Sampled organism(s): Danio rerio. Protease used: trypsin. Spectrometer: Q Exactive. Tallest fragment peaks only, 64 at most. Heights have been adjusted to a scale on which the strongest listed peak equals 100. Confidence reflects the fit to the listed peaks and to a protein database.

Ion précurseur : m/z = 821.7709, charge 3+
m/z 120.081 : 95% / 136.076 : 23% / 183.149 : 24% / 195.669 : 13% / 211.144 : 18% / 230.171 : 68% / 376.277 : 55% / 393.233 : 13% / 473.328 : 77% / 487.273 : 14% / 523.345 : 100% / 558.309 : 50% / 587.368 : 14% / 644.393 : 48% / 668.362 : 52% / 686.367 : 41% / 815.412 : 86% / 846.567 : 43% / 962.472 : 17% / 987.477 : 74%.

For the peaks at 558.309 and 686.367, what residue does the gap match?
Here the gap is 128.058, a match for glutamine (Q) with its residue mass of 128.059.

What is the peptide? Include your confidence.
1. [TMT6plex]-QEAQEFSNSYGFPIIFK[TMT6plex] | 90%

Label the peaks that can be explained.
523.345 y2+, 120.081 imm. F, 815.412 b5+, 230.171 tag ion, 376.277 y1+, 668.362 b4-H2O+, 558.309 b3+, 846.567 y5+, 686.367 b4+, 183.149 int(PI-CO), 136.076 imm. Y, 211.144 int(PI), 962.472 b6+, 487.273 b2+